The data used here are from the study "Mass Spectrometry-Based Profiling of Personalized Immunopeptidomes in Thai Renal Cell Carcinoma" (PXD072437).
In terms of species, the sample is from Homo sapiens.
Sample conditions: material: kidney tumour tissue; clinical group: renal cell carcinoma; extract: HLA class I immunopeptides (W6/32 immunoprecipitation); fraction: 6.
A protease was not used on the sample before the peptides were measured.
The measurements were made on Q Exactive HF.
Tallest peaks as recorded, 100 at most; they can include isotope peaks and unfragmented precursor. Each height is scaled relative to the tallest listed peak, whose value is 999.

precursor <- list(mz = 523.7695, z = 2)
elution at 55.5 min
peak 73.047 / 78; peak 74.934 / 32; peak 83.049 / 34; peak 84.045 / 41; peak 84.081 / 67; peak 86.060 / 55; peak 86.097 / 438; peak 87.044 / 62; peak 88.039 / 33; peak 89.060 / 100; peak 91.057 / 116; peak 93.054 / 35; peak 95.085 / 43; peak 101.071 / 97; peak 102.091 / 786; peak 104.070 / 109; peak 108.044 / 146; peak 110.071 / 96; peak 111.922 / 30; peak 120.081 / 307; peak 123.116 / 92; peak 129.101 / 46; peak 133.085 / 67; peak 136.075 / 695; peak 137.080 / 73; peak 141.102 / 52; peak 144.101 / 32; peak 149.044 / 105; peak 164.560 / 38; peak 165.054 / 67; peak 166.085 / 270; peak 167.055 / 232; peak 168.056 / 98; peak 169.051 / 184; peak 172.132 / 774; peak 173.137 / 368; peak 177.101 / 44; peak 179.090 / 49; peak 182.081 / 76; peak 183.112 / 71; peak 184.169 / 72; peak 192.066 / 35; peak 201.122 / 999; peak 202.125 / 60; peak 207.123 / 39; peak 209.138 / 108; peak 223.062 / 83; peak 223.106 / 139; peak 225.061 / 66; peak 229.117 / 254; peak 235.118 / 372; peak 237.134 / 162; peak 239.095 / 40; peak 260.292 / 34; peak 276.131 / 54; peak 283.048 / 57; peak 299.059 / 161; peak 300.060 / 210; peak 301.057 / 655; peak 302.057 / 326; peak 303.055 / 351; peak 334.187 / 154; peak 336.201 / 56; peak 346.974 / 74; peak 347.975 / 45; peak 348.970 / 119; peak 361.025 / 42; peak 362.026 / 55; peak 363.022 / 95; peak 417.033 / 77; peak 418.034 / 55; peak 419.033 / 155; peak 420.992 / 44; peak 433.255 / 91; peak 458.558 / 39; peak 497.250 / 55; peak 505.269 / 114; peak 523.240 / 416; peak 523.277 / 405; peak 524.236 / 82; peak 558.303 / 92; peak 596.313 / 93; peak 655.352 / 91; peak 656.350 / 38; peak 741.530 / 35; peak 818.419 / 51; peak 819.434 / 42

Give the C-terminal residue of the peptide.
That is phenylalanine (F).

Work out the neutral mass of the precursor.
From (m/z − 1.00728) × 2 we get 1045.524 Da.

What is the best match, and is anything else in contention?
DLYPHVVGF - fairly confident, 95%

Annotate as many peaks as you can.
86.097 → imm L/I
88.039 → a1+
110.071 → imm H
120.081 → imm F
136.075 → imm Y
137.080 → imm Y isotope
166.085 → y1+
201.122 → a2+
202.125 → a2+ isotope
223.106 → y2+
229.117 → b2+
334.187 → internal PHV
336.201 → internal HVV
433.255 → internal PHVV
497.250 → internal YPHV
558.303 → y5+
655.352 → y6+
656.350 → y6+ isotope
818.419 → y7+

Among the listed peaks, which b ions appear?
b2.

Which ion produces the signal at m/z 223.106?
m/z 223.106, ion y2+, the last 2 residues (GF), charge 1+.

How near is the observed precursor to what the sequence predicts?
Referenced to the computed m/z of 523.7689, the error is +1.1 ppm.